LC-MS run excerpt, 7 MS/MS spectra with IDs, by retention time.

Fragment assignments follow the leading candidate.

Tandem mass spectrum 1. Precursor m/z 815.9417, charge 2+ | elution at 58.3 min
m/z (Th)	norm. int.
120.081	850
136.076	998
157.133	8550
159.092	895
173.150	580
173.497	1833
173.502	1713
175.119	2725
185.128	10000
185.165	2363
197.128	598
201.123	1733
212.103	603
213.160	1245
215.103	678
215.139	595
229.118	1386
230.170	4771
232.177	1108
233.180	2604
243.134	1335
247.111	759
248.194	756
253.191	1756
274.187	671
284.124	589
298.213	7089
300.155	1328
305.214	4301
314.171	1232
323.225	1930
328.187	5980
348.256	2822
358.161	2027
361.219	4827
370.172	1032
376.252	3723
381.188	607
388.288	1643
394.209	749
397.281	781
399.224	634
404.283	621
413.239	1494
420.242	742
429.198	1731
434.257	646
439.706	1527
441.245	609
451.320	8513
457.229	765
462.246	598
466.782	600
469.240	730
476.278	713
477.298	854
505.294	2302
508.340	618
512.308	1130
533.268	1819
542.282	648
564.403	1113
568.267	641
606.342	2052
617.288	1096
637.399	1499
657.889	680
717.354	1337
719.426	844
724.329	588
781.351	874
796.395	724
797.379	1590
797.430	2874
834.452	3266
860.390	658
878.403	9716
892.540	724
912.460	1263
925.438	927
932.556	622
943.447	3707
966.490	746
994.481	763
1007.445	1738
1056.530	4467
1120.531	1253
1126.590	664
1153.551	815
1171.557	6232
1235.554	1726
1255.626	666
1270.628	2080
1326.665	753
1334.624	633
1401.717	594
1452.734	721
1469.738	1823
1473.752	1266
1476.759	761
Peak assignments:
y1 +K[+304.2071]	451.320
y2 +W	637.399
y3 +C[+57.0215]	797.430
y4 +D	912.460
y6 +TL	1126.590
y7 +E	1255.626
b1 +[+304.2071]-A	376.252
b2 +E	505.294
b3 +T	606.342
b4 +L	719.426
b5 +D	834.452
b6 +C[+57.0215]	994.481
a1	348.256
a2	477.298
a6	966.490
immonium W	159.092
whole tag	305.214
Sequences that fit:
#1 [+304.2071]-AETLDC[+57.0215]WK[+304.2071], secure
Elemental formula: C60[13C]14H117N13[15N]4O21S; Residues the ladder does not order: none

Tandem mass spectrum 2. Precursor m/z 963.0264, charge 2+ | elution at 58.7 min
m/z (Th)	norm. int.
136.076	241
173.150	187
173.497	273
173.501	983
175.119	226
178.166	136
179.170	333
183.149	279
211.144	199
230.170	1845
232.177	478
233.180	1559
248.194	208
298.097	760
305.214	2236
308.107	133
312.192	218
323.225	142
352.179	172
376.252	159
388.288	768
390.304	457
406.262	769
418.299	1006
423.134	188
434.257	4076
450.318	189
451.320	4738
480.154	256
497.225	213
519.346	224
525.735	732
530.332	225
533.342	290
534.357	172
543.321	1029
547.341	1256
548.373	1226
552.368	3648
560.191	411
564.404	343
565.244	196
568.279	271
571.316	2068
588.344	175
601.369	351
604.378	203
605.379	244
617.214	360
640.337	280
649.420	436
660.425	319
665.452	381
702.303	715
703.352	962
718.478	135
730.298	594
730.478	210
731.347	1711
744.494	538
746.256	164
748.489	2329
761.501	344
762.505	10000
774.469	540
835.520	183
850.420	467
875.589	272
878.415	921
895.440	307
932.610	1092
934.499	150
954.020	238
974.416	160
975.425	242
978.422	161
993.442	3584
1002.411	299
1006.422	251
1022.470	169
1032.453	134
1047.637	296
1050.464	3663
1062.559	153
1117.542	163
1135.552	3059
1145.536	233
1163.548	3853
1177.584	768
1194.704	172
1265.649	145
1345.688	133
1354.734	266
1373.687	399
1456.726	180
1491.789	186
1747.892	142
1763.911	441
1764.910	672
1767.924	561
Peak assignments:
y1 +K[+304.2071]	451.320
y2 +T	552.368
y3 +I	665.452
y4 +P	762.505
y5 +I	875.589
y6 +G	932.610
y7 +D	1047.637
y8 +F	1194.704
y9 +C[+57.0215]	1354.734
y10 +H	1491.789
b1 +[+304.2071]-E	434.257
b2 +H	571.316
b3 +C[+57.0215]	731.347
b4 +F	878.415
b5 +D	993.442
b5 2+	497.225
b6 +G	1050.464
b6 2+	525.735
b7 +I	1163.548
b9 +PI	1373.687
y2-H2O	534.357
y4-H2O	744.494
b5-H2O	975.425
b6-H2O	1032.453
b7-H2O	1145.536
b10-H2O	1456.726
a1	406.262
a2	543.321
a3	703.352
a4	850.420
a6	1022.470
a7	1135.552
a9	1345.688
prec-H2O 2+	954.020
internal IP-CO	183.149
internal IP	211.144
internal HC[+57.0215]	298.097
internal C[+57.0215]F	308.107
internal PIT	312.192
internal C[+57.0215]FD	423.134
internal C[+57.0215]FDG	480.154
internal HC[+57.0215]FD	560.191
whole tag	305.214
Sequences that fit:
#1 [+304.2071]-EHC[+57.0215]FDGIPITK[+304.2071], secure
Elemental formula: C74[13C]14H139N17[15N]4O24S; Residues the ladder does not order: none

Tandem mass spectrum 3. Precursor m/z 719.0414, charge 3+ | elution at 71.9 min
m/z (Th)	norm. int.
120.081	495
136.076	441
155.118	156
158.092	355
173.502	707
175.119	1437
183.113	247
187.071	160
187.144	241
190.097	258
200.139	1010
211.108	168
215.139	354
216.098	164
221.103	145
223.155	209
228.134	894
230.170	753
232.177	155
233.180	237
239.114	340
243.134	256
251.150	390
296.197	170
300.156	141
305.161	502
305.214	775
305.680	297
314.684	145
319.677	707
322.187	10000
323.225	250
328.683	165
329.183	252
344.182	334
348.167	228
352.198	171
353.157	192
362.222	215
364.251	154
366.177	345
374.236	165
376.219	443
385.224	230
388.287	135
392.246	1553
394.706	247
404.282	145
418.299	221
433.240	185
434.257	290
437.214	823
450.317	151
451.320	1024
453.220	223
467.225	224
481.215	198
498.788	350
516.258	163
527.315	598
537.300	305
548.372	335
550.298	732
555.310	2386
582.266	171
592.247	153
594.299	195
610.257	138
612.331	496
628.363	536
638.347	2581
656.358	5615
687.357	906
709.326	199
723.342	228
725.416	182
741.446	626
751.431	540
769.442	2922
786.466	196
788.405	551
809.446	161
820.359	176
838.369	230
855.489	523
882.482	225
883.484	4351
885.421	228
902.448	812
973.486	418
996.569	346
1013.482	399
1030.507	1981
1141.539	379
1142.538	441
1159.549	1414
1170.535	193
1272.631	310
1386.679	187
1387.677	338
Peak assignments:
y1 +R	175.119
y2 +F	322.187
y3 +D	437.214
y4 +L	550.298
y5 +H	687.357
y5 2+	344.182
y6 +T	788.405
y6 2+	394.706
y7 +N	902.448
y8 +A	973.486
y9 +G	1030.507
y10 +E	1159.549
y11 +I	1272.631
y12 +N	1386.679
b1 +[+304.2071]-S	392.246
b2 +Y	555.310
b3 +T	656.358
b4 +L	769.442
b5 +N	883.484
b6 +I	996.569
y1-NH3	158.092
y2-NH3	305.161
y7-NH3	885.421
y9-NH3	1013.482
y10-H2O	1141.539
b2-H2O	537.300
b3-H2O	638.347
b4-H2O	751.431
a1	364.251
a2	527.315
a3	628.363
a4	741.446
a5	855.489
internal EG	187.071
internal TL-CO	187.144
internal LN-CO	200.139
internal TL	215.139
internal NT	216.098
internal TH-H2O	221.103
internal HL-CO	223.155
internal LN	228.134
internal TH	239.114
internal IE	243.134
internal HL	251.150
internal IEG	300.156
internal TLN	329.183
internal THL	352.198
internal NTH	353.157
internal HLD	366.177
internal THLD	467.225
immonium F	120.081
immonium Y	136.076
whole tag	305.214
y10-H2O iso1	1142.538
Sequences that fit:
#1 [+304.2071]-SYTLNIEGANTHLDFR, secure
Elemental formula: C89[13C]7H148N24[15N]2O30; Protein's organism: Rattus norvegicus; Residues the ladder does not order: none

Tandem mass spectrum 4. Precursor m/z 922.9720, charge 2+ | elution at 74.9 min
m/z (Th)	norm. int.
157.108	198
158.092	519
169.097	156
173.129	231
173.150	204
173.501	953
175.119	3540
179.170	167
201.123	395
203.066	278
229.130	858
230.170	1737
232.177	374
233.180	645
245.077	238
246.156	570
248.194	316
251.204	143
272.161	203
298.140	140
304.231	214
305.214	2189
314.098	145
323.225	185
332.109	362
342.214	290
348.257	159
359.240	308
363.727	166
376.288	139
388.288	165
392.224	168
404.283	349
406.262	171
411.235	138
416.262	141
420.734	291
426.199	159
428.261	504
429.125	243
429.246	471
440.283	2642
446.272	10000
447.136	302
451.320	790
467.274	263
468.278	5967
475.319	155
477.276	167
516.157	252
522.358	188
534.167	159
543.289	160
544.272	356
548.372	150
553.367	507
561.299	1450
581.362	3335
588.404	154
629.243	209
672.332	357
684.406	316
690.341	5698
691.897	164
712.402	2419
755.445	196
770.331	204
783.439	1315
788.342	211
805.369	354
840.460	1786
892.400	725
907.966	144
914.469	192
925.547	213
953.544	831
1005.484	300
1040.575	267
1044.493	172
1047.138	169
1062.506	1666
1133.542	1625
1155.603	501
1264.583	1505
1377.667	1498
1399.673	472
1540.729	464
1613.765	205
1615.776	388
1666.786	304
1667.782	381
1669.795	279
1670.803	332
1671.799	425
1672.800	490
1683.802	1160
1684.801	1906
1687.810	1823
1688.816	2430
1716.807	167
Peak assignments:
y1 +R	175.119
y2 +A	246.156
y3 +L	359.240
y4 +S	446.272
y5 +D	561.299
y6 +E	690.341
y7 +D	805.369
y8 +S	892.400
y9 +I	1005.484
y10 +G	1062.506
y11 +A	1133.542
y12 +M	1264.583
y13 +L	1377.667
b1 +[+304.2071]-Y	468.278
b2 +L	581.362
b3 +M	712.402
b4 +A	783.439
b5 +G	840.460
b6 +I	953.544
b7 +S	1040.575
b8 +D	1155.603
b10 +ED	1399.673
y1-H2O	157.108
y1-NH3	158.092
y2-NH3	229.130
y3-NH3	342.214
y4-H2O	428.261
y4-NH3	429.246
y5-H2O	543.289
y5-NH3	544.272
y6-H2O	672.332
y7-NH3	788.342
y10-H2O	1044.493
a1	440.283
a2	553.367
a3	684.406
a4	755.445
a6	925.547
internal IS-CO	173.129
internal IS	201.123
internal SD	203.066
internal DE	245.077
internal SLA	272.161
internal SDE-H2O	314.098
internal SDE	332.109
internal SDED	447.136
whole tag	305.214
Sequences that fit:
#1 [+304.2071]-YLMAGISDEDSLAR, secure
Elemental formula: C73[13C]7H130N18[15N]2O27S; Protein's organism: Rattus norvegicus; Residues the ladder does not order: none

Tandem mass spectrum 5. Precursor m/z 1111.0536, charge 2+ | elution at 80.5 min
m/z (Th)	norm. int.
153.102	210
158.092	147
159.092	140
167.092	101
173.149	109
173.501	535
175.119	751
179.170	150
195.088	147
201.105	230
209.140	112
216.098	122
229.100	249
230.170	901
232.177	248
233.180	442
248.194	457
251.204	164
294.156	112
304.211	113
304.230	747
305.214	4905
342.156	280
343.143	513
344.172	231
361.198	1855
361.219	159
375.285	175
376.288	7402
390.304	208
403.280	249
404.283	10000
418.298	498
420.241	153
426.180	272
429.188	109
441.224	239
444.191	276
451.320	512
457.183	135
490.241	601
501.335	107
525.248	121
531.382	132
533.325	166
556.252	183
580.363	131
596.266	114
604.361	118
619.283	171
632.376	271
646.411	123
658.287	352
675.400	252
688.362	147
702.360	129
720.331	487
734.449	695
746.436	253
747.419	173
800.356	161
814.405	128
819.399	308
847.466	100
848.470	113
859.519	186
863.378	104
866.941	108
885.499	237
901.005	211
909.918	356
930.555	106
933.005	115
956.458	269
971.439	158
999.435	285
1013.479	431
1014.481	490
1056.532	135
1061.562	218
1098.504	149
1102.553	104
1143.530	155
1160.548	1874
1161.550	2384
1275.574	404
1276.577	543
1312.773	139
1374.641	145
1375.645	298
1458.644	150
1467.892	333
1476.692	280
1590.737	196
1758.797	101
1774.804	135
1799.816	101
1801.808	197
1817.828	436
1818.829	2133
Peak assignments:
y1 +R	175.119
y2 +W	361.198
y3 +E	490.241
y4 +E	619.283
y5 +T	720.331
y6 +V	819.399
y7 +H	956.458
y8 +G	1013.479
y9 +F	1160.548
y10 +D	1275.574
y11 +V	1374.641
y15	1817.828
b1 +[+304.2071]-V	404.283
b2 +P	501.335
b3 +M	632.376
b5 +NT	847.466
b7 +VD	1061.562
y1-NH3	158.092
y2-NH3	344.172
y9-NH3	1143.530
y15-H2O	1799.816
a1	376.288
internal GH-CO	167.092
internal GH	195.088
internal PM-CO	201.105
internal NT	216.098
internal PM	229.100
internal GHV	294.156
internal FGH	342.156
internal PMN	343.143
internal FGHV	441.224
internal PMNT	444.191
internal DFGH	457.183
internal PMNTVD	658.287
immonium W	159.092
whole tag	305.214
y8 iso1	1014.481
y9 iso1	1161.550
y10 iso1	1276.577
Sequences that fit:
#1 [+304.2071]-VPMNTVDFGHVTEEWR, secure
Elemental formula: C93[13C]7H150N24[15N]2O29S; Protein's organism: Rattus norvegicus; Residues the ladder does not order: N4-T5

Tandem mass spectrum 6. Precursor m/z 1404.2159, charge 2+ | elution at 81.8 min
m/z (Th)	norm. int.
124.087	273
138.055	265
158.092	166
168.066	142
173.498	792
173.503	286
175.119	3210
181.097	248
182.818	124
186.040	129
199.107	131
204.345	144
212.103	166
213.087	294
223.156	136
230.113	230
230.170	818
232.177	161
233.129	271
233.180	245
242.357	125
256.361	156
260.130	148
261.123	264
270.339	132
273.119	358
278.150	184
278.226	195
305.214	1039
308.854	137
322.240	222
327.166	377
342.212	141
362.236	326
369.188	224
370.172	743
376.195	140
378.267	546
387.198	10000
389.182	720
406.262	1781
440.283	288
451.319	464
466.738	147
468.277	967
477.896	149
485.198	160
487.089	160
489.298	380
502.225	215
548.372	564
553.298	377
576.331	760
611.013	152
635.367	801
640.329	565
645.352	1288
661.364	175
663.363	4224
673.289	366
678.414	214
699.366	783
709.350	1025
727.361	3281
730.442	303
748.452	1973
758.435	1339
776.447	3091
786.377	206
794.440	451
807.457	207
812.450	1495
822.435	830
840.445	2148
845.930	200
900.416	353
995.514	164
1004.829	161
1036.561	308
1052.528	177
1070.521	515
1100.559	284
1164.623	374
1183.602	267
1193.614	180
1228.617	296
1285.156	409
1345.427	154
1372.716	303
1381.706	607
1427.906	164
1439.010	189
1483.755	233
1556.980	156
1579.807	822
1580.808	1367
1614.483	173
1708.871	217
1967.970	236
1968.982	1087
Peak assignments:
y1 +R	175.119
y3 +PD	387.198
y4 +D	502.225
y6 +GN	673.289
y7 +L	786.377
y8 +N	900.416
y10 +GL	1070.521
y11 +L	1183.602
y13 +PT	1381.706
y15 +PT	1579.807
y18 +PYQ	1967.970
b1 +[+304.2071]-T	406.262
b2 +M[+15.9949]	553.298
b3 +S	640.329
b4 +S	727.361
b5 +I	840.445
b7 +PY	1100.559
b8 +Q	1228.617
y1-NH3	158.092
y2-NH3	273.119
y3-H2O	369.188
y3-NH3	370.172
y4-NH3	485.198
y16-NH3 2+	845.930
b2-CH4SO	489.298
b3-CH4SO	576.331
b4-CH4SO	663.363
b4-H2O	709.350
b5-CH4SO	776.447
b5-H2O	822.435
b7-CH4SO	1036.561
b8-CH4SO	1164.623
a1	378.267
a4	699.366
a5	812.450
internal PT-H2O	181.097
internal PT	199.107
internal DP	213.087
internal PY-CO	233.129
internal PY	261.123
internal QPT	327.166
internal PYQ	389.182
whole tag	305.214
y15 iso1	1580.808
Sequences that fit:
#1 [+304.2071]-TM[+15.9949]SSIPYQPTPTLGLNLGNDPDR, secure
Elemental formula: C115[13C]7H196N30[15N]2O41S; Protein's organism: Rattus norvegicus; Residues the ladder does not order: P6-Y7, P9-T10, P11-T12, G14-L15, G18-N19, P21-D22

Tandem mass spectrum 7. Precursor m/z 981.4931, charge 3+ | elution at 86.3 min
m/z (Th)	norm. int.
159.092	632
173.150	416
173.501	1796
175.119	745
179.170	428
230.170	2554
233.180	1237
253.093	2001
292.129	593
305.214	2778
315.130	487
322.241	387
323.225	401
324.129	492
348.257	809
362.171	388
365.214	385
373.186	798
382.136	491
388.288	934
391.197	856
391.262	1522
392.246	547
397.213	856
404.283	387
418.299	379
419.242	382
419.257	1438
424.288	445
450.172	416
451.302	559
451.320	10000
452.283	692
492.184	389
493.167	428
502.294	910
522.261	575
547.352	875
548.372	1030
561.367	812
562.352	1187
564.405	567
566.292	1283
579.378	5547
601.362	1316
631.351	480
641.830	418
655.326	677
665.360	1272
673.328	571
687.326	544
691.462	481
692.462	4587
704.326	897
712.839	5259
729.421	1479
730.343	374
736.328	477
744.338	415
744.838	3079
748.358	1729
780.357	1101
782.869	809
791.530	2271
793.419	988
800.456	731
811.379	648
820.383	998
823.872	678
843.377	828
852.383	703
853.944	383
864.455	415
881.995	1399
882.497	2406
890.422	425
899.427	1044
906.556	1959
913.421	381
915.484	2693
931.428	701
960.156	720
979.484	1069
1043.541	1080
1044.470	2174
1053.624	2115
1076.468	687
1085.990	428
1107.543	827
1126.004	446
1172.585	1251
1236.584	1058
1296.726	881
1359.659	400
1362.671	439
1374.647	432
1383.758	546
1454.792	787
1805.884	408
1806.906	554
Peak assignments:
y1 +K[+304.2071]	451.320
y2 +Q	579.378
y3 +L	692.462
y4 +V	791.530
y5 +D	906.556
y6 +F	1053.624
y8 +GW	1296.726
y9 +S	1383.758
y10 +A	1454.792
y12 2+ +HD	853.944
b1 +[+304.2071]-N	419.257
b2 +M[+15.9949]	566.292
b3 +V	665.360
b4 +Q	793.419
b5 +A	864.455
b6 +D	979.484
b7 +Q	1107.543
b8 +E	1236.584
b9 2+ +H	687.326
b10 2+ +D	744.838
b11 2+ +A	780.357
b12 2+ +S	823.872
b13 2+ +G	852.383
b16 2+ +WFD	1076.468
b17 2+ +V	1126.004
y2-H2O	561.367
y2-NH3	562.352
b2-CH4SO	502.294
b3-CH4SO	601.362
b4-CH4SO	729.421
b5-CH4SO	800.456
b6-CH4SO	915.484
b7-CH4SO	1043.541
b8-CH4SO	1172.585
b10-NH3 2+	736.328
b13-H2O 2+	843.377
a1	391.262
prec-CH4SO 3+	960.156
internal HD	253.093
internal QAD	315.130
internal HDA	324.129
internal FDV	362.171
internal EHD	382.136
immonium W	159.092
whole tag	305.214
Sequences that fit:
#1 [+304.2071]-NM[+15.9949]VQADQEHDASGWFDVLQK[+304.2071], secure
Elemental formula: C116[13C]14H198N30[15N]4O41S; Protein's organism: Rattus norvegicus; Residues the ladder does not order: none

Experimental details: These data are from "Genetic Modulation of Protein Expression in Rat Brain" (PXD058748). Species: Rattus norvegicus. Recorded for this sample: material: whole brain. Cleavage enzyme: trypsin. Spectra were recorded on Orbitrap Fusion using HCD fragmentation.